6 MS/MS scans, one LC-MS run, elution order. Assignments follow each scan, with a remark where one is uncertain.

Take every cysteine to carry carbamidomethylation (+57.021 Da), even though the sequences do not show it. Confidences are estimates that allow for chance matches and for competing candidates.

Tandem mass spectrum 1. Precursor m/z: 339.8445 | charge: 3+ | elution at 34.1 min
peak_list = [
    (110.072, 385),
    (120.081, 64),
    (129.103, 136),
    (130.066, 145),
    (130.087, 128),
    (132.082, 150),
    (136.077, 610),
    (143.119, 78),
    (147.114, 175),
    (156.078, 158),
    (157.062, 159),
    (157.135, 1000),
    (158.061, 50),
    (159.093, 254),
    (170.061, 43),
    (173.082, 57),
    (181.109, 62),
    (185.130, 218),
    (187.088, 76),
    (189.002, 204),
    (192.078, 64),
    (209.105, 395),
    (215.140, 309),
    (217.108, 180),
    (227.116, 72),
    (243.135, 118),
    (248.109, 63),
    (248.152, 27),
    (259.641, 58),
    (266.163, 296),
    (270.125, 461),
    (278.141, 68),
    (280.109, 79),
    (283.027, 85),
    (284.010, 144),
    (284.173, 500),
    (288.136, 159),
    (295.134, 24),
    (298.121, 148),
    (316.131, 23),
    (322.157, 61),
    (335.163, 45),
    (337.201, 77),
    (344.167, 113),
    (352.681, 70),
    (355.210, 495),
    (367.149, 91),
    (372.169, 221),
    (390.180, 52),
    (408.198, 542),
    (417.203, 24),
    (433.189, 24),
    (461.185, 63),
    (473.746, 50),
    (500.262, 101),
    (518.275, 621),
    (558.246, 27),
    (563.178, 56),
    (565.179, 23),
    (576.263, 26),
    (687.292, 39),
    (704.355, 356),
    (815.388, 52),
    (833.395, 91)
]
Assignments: y1 (147.114), y2 (284.173), y3 (355.210), y4 (518.275), y4++ (259.641), y5 (704.355), y5++ (352.681), y6 (833.395), y6++ (417.203), y7++ (473.746), b2 (185.130), y1-H2O (129.103), y1-NH3 (130.087), y2-H2O (266.163), y3-H2O (337.201), y4-H2O (500.262), y5-NH3++ (344.167), y6-H2O (815.388), y6-H2O++ (408.198), a2 (157.135), internal AH-CO (181.109), internal AH (209.105), internal LE-CO (215.140), internal LE (243.135), internal EW-CO (288.136), internal EW-H2O (298.121), internal EW (316.131), internal YAH (372.169), internal WYAH (558.246), imm H (110.072), imm Y (136.077), imm W (159.093)
Proposed peptide: ALEWYAHK
Estimated confidence: 99%
Next best: none found
Theoretical neutral mass: 1016.5080 Da | Precursor error: +3.6 ppm | Bonds covered: 7 of 7 | Residues whose order the peaks leave open: none

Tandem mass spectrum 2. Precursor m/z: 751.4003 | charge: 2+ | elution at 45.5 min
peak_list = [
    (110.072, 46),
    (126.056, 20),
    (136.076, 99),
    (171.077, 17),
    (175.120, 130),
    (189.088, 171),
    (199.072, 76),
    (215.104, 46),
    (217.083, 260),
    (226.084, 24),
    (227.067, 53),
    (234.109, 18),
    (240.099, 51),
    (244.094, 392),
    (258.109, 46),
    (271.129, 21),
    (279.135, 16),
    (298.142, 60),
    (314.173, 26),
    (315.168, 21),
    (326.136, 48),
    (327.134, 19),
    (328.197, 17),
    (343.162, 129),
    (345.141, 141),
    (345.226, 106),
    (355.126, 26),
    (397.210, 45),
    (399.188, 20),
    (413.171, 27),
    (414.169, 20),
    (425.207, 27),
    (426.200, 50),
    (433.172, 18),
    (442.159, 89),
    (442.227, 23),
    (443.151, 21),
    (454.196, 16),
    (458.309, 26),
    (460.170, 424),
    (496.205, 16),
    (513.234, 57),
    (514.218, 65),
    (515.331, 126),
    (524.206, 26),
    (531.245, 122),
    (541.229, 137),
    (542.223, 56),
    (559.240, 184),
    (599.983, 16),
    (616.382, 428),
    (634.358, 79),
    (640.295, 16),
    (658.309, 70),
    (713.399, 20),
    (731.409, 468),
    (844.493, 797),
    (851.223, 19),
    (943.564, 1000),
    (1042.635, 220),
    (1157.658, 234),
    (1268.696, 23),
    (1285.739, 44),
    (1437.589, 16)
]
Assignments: y1 (175.120), y3 (345.226), y4 (458.309), y5 (515.331), y6 (616.382), y7 (731.409), y8 (844.493), y9 (943.564), y10 (1042.635), y11 (1157.658), b2 (217.083), b3 (345.141), b4 (460.170), b5 (559.240), b6 (658.309), y3-NH3 (328.197), y7-H2O (713.399), y12-NH3 (1268.696), y12-H2O++ (634.358), b2-H2O (199.072), b3-H2O (327.134), b4-H2O (442.159), b5-H2O (541.229), b6-H2O (640.295), a2 (189.088), a5 (531.245), internal DV (215.104), internal EQ-H2O (240.099), internal QD (244.094), internal EQ (258.109), internal DVV (314.173), internal QDV (343.162)
Proposed peptide: SEQDVVIDTGLGLR
Estimated confidence: 99%
Next best: none found
Theoretical neutral mass: 1500.7784 Da | Precursor error: +5.1 ppm | Bonds covered: 11 of 13 | Residues whose order the peaks leave open: S1-E2, G12-L13

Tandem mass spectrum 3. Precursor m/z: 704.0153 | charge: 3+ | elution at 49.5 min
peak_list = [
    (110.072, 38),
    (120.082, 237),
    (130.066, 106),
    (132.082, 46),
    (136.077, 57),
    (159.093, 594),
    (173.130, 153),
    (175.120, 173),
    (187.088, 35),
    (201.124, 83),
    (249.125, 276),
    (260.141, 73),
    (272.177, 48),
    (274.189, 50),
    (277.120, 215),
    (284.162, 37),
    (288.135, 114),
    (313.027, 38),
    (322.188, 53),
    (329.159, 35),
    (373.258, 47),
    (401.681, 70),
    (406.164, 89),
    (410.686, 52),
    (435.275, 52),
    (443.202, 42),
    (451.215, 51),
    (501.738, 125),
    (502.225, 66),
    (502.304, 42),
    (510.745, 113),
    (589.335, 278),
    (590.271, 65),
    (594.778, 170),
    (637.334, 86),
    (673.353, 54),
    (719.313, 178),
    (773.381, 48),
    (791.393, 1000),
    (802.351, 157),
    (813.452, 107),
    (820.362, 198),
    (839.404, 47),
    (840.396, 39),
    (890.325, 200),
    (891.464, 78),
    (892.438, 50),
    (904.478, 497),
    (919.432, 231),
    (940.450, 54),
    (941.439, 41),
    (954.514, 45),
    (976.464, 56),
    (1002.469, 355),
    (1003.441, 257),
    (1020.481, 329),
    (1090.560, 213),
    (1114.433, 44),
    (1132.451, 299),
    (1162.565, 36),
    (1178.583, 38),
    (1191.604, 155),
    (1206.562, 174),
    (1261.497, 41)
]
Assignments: y1 (175.120), y2 (274.189), y3 (373.258), y4 (502.304), y5 (589.335), y7 (791.393), y8 (904.478), y9 (1090.560), y10 (1191.604), b3 (329.159), b4 (443.202), b5 (590.271), b6 (719.313), b7 (820.362), b7++ (410.686), b8 (919.432), b9 (1020.481), b9++ (510.745), b10 (1206.562), y7-H2O (773.381), y11-NH3++ (637.334), y16-NH3++ (940.450), b7-H2O (802.351), b7-H2O++ (401.681), b8-H2O++ (451.215), b9-H2O (1002.469), b9-H2O++ (501.738), b9-NH3++ (502.225), b10-H2O++ (594.778), internal TV-CO (173.130), internal TV (201.124), internal FE-CO (249.125), internal TW-CO (260.141), internal FE (277.120), internal TW (288.135), imm F (120.082), imm W (159.093)
Proposed peptide: RGDNFETVTWLSDSEVVR
Estimated confidence: 99%
Next best: none found
Theoretical neutral mass: 2109.0127 Da | Precursor error: +5.4 ppm | Bonds covered: 14 of 17 | Residues whose order the peaks leave open: R1-D3, S12-D13

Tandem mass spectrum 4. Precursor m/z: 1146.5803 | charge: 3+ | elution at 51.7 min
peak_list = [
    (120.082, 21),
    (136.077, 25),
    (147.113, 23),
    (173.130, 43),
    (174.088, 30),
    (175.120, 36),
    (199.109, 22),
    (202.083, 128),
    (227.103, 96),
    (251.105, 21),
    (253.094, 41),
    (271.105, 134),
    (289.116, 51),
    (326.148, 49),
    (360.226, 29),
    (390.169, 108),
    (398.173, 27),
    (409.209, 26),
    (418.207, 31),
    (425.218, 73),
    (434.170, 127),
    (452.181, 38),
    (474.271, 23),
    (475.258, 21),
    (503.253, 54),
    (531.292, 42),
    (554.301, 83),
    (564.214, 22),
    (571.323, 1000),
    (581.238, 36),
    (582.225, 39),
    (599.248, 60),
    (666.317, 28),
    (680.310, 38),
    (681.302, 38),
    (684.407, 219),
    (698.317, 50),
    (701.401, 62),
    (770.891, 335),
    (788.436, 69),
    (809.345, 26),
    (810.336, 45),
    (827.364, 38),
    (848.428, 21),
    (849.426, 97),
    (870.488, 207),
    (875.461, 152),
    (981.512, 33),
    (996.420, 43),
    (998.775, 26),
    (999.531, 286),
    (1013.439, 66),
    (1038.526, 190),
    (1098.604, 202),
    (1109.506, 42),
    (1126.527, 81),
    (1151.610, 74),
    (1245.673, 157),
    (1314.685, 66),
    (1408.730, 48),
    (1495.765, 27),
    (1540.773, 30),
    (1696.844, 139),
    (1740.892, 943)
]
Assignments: y1 (175.120), y3 (418.207), y4 (531.292), y6 (701.401), y7 (788.436), y8 (875.461), y9 (1038.526), y10 (1151.610), y11 (1314.685), y13 (1540.773), y15 (1740.892), internal PEY (390.169), internal LPEY (503.253), internal PEYLY (666.317), imm Y (136.077)
Proposed peptide: RGSEQDVVIDTGLGLRSLPEYLYSSGLLQDR via the M+1 peak
Estimated confidence: 65%
Next best: RGSEQ[Deamidated]DVVIDTGLGLRSLPEYLYSSGLLQDR (25%)

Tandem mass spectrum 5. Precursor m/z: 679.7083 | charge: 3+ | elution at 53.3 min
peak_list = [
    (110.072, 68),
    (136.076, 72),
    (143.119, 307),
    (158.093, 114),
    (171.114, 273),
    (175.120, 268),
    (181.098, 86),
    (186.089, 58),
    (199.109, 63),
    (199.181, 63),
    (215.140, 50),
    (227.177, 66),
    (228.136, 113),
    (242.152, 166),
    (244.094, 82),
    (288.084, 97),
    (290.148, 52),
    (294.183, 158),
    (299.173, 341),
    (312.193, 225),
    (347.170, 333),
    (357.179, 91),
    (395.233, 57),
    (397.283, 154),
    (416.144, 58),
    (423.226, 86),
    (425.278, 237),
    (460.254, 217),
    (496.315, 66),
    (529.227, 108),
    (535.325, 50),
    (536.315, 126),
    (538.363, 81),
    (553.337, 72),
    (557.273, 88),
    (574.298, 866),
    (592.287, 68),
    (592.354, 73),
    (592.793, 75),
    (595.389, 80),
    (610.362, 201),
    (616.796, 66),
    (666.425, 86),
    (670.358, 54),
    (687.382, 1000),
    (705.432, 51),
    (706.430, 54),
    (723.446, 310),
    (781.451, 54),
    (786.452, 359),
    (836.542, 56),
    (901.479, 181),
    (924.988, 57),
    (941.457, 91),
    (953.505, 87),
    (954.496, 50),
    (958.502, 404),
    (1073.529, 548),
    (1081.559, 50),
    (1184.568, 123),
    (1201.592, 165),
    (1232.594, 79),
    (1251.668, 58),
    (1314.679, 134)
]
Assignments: y1 (175.120), y2 (290.148), y3 (347.170), y4 (460.254), y5 (574.298), y6 (687.382), y7 (786.452), y8 (901.479), y9 (958.502), y10 (1073.529), y11 (1201.592), y12 (1314.679), b2 (171.114), b3 (299.173), b6 (610.362), b7 (723.446), b12 (1251.668), y1-NH3 (158.093), y5-NH3 (557.273), y6-NH3 (670.358), y11-NH3 (1184.568), y11-H2O++ (592.287), b6-H2O (592.354), b7-H2O (705.432), a2 (143.119), internal PT-H2O (181.098), internal PT (199.109), internal LI-CO (199.181), internal TL (215.140), internal LI (227.177), internal VQ (228.136), internal LQ (242.152), internal QD (244.094), internal DGD (288.084), internal PTL-H2O (294.183), internal PTL (312.193), internal LQD (357.179), internal QDGD (416.144), internal PTLI (425.278), internal PTLIL (538.363), internal PTLILQ (666.425), y11-H2O++ M+1 (592.793)
Proposed peptide: AVQPTLILQDGDVINLGDR
Estimated confidence: 99%
Next best: none found
Theoretical neutral mass: 2036.0902 Da | Precursor error: +6.3 ppm | Bonds covered: 15 of 18 | Residues whose order the peaks leave open: A1-V2, P4-L6

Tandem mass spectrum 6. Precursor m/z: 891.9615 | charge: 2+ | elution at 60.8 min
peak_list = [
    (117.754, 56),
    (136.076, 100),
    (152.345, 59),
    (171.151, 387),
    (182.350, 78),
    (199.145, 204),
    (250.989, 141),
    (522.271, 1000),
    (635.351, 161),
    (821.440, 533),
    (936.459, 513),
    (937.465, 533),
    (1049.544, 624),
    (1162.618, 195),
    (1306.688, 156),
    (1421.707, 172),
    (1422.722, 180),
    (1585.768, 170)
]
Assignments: y4 (522.271), y5 (635.351), y6 (821.440), y7 (936.459), y8 (1049.544), y9 (1162.618), y11 (1306.688), y12 (1421.707), b2 (199.145), a2 (171.151), imm Y (136.076), y7 M+1 (937.465), y12 M+1 (1422.722)
Proposed peptide: VVYDGSLIDWLPYSR
Estimated confidence: 99%
Next best: none found
Theoretical neutral mass: 1781.8988 Da | Precursor error: +5.4 ppm | Bonds covered: 9 of 14 | Residues whose order the peaks leave open: G5-S6, P12-R15

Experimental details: The sample under study is from Homo sapiens. MS/MS fragmentation: HCD.